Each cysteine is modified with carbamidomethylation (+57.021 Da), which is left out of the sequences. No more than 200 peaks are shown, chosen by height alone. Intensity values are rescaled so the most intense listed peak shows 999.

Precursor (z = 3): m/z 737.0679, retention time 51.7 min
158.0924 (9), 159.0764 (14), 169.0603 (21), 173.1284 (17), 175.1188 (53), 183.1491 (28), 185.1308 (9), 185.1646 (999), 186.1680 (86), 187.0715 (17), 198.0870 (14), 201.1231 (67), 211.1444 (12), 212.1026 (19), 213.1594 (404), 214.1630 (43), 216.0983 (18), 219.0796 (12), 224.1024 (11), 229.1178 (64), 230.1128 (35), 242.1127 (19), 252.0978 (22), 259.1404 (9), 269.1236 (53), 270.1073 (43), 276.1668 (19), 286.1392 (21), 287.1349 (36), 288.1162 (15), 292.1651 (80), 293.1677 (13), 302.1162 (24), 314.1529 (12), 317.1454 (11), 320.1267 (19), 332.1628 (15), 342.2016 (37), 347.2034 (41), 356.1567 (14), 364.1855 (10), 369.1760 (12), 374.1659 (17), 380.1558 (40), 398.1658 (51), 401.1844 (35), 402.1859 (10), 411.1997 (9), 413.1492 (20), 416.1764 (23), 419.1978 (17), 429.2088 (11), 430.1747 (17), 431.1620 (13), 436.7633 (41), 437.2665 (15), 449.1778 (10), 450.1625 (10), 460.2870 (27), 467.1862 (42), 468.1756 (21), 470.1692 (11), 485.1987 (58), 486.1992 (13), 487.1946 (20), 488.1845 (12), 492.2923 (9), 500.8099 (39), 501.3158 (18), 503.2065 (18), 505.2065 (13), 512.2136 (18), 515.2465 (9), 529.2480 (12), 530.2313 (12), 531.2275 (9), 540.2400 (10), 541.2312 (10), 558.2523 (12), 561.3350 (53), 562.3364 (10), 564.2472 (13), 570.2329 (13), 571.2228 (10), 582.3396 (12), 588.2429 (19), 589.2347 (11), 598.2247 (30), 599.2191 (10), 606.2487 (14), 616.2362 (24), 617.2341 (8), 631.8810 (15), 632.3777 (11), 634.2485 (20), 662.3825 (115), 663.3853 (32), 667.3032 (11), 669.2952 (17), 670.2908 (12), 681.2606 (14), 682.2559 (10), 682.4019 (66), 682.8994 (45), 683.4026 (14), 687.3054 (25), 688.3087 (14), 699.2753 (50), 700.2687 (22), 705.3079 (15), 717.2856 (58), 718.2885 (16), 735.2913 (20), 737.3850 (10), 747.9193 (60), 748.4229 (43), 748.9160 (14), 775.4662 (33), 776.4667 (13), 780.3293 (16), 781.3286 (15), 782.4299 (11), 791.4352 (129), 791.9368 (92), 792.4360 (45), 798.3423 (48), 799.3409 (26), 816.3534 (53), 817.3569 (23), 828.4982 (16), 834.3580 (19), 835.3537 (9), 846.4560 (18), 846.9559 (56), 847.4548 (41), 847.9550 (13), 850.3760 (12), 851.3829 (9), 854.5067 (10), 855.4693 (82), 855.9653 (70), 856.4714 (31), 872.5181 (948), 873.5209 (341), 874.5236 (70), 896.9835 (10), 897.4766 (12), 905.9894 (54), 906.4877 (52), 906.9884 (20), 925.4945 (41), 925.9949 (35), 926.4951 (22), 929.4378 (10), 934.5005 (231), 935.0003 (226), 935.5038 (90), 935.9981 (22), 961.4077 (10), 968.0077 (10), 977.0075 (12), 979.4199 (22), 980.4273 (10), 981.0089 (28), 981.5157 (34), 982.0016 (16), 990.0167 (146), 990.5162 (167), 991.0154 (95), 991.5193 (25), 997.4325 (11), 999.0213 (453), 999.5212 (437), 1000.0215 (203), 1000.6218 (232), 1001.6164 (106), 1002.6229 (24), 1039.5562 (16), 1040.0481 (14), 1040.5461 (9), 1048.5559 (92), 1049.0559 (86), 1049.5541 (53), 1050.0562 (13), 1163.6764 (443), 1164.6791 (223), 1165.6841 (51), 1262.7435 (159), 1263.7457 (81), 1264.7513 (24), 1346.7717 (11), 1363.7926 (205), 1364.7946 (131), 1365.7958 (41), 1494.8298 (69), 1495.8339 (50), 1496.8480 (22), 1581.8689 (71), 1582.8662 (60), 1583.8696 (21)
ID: IVEGTQSMTVYKPITTLATR 0.99
Molecular formula: C97H165N25O31S; Calculated mass: 2208.1824 Da; Error: -0.2 ppm; Share of listed intensity explained: 87%; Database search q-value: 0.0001; Organism: Moorella thermoacetica; Neutral mass: 2208.182 Da
Fragment ions:
a2 185.16
y8 872.52
y18^2+ 999.02
y10 1163.68
y18^2+ isotope 999.52
b2 213.16
y8 isotope 873.52
y9 1000.62
y17^2+ 934.50
y17^2+ isotope 935.00
y10 isotope 1164.68
y12 1363.79
y18^2+ 2nd isotope 1000.02
y18-18^2+ isotope 990.52
y11 1262.74
y18-18^2+ 990.02
y12 isotope 1364.79
y14^2+ 791.44
y6 662.38
y9 isotope 1001.62
y18-18^2+ 2nd isotope 991.02
y19^2+ 1048.56
y14^2+ isotope 791.94
y17^2+ 2nd isotope 935.50
a2 isotope 186.17
y19^2+ isotope 1049.06
y15^2+ 855.47
y11 isotope 1263.75
int. YK 292.17
y14 1581.87
y8 2nd isotope 874.52
y15^2+ isotope 855.97
y13 1494.83
int. TV 201.12
y12^2+ 682.40
int. VE 229.12
y14 isotope 1582.87
y13^2+ 747.92
y15-17^2+ 846.96
y16^2+ 905.99
y1 175.12
int. GTQ-18 269.12
y5 561.34
y19^2+ 2nd isotope 1049.55
y16^2+ isotope 906.49
y10 2nd isotope 1165.68
y13 isotope 1495.83
y12^2+ isotope 682.90
y14^2+ 2nd isotope 792.44
y13^2+ isotope 748.42
int. EGT-18 270.11
b2 isotope 214.16
y12 2nd isotope 1365.80
y15-17^2+ isotope 847.45
y17-18^2+ 925.49
y8^2+ 436.76
y3 347.20
y9^2+ 500.81
b3 342.20
int. GTQ 287.13
int. TQ 230.11
y17-18^2+ isotope 925.99
y7 775.47
y6 isotope 663.39
y15^2+ 2nd isotope 856.47
int. PI-28 183.15
y4 460.29
y18-18^2+ 3rd isotope 991.52
int. SMT-18 302.12
y9 2nd isotope 1002.62
y11 2nd isotope 1264.75
int. EGTQ 416.18
y13 2nd isotope 1496.85
y17-18^2+ 2nd isotope 926.50
y17^2+ 3rd isotope 936.00
int. VEG 286.14
y14 2nd isotope 1583.87
int. EG-18 169.06
y16^2+ 2nd isotope 906.99
int. SMT 320.13
y2 276.17
int. TQ-18 212.10
y15-18^2+ 846.46
int. QS 216.10
y9^2+ isotope 501.32
int. GTQS 374.17
int. TV-28 173.13
int. EG 187.07
int. SMTV 419.20
y19-18^2+ 1039.56
int. EGT 288.12
y11^2+ 631.88
int. MTV 332.16
y8^2+ isotope 437.27
y12^2+ 2nd isotope 683.40
int. GT 159.08
int. QS-18 198.09
int. YK isotope 293.17
y19^2+ 3rd isotope 1050.06
y7 isotope 776.47
y15-17^2+ 2nd isotope 847.96
int. MTV-18 314.15
int. PI 211.14
y16-17^2+ 897.48
y10^2+ 582.34
int. SM 219.08
y14-18^2+ 782.43
int. TQS 317.15
y12-17 1346.77
y11^2+ isotope 632.38
b9-18 929.44
int. TVY 364.19
y8-18 854.51
y5 isotope 562.34
y16-18^2+ 896.98
y9-17^2+ 492.29
y1-17 158.09
y2-17 259.14

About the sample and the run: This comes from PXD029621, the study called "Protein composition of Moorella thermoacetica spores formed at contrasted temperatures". Organism(s): Moorella thermoacetica ATCC 39073. The sample: strain: ATCC 39073; material: spores; treatment: sporulation at 55 °C; medium: meat liver agar; extract: total spore protein extract. Proteins were cut into peptides with trypsin. For these measurements the instrument was Exactive Plus and fragmentation was done by HCD.